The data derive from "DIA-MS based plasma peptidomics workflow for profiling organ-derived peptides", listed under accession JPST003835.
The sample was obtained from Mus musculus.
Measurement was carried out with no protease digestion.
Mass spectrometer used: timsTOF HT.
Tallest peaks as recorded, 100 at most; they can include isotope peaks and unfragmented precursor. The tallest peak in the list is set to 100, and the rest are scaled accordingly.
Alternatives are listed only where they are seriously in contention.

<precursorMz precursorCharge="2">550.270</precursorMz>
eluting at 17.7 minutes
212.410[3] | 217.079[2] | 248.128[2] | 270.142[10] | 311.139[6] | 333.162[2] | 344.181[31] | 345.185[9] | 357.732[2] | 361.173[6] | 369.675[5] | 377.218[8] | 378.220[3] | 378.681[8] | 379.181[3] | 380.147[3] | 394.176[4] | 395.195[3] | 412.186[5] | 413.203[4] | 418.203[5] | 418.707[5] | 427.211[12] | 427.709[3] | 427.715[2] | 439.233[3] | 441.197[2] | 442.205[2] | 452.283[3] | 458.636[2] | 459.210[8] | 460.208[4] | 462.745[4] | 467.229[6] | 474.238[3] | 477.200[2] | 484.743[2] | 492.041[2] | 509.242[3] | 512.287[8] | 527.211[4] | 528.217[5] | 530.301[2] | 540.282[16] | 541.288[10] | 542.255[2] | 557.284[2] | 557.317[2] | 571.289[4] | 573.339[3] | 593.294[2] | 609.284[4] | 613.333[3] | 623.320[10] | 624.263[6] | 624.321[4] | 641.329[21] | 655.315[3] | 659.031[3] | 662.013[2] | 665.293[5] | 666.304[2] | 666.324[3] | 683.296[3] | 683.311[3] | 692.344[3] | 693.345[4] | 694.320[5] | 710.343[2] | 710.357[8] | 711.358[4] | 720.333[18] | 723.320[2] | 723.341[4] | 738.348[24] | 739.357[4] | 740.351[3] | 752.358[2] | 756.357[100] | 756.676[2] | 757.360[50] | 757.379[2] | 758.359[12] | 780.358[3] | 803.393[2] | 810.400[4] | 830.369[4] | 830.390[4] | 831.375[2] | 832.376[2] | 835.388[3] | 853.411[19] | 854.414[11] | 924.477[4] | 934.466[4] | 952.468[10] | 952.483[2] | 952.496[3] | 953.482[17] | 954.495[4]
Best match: TKFYTDPVE
Confidence in the match: 0.99
Elemental formula: C51H74N10O17
Calculated mass: 1098.5233 Da
Explained intensity: 66%
Bond coverage: 6 of 8
Measured neutral mass: 1098.525 Da
Peak assignments:
ion	m/z
internal FY	311.139
y3	344.181
y3 isotope	345.185
b6-H2O++	369.675
b3	377.218
b3 isotope	378.220
b6++	378.681
b6++ isotope	379.181
internal YTD	380.147
internal FYT-H2O	394.176
internal FYT	412.186
internal TDPV	413.203
b7-H2O++	418.203
b7-H2O++ isotope	418.707
b7++	427.211
b7++ isotope	427.709
b7++ isotope	427.715
internal KFY	439.233
y4-H2O	441.197
y4	459.210
y4 isotope	460.208
internal YTDP	477.200
a4	512.287
internal FYTD	527.211
b4	540.282
b4 isotope	541.288
a5	613.333
b5-H2O	623.320
b5-H2O isotope	624.321
b5	641.329
y6	723.320
b6-H2O	738.348
b6-H2O isotope	739.357
b6	756.357
b6 isotope	757.360
b6 2nd isotope	758.359
b7	853.411
b7 isotope	854.414
a8	924.477
b8-H2O	934.466
b8	952.483